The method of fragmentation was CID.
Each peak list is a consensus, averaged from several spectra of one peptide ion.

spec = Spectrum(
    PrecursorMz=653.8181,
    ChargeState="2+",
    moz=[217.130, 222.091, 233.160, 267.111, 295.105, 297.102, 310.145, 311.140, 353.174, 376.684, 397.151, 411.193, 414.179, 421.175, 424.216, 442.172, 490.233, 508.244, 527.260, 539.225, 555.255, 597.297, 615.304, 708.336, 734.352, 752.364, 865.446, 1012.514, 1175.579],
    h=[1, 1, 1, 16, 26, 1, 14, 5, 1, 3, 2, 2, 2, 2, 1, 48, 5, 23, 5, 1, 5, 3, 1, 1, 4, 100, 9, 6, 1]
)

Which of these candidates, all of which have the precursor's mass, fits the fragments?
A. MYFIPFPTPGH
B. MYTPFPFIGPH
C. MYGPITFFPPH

A fits best. Compare the matched b and y ions: 11 for A, 4 for B and 3 for C.

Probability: 0.99
Annotation:
y3	310.145
y4	411.193
y5	508.244
y7	752.364
y7++	376.684
y8	865.446
y9	1012.514
y10	1175.579
b2	295.105
b3	442.172
b4	555.255
y5-H2O	490.233
y7-H2O	734.352
y8-H2O++	424.216
a2	267.111
a3	414.179
a4	527.260
int. PTPG	353.174
int. PFPTPG	597.297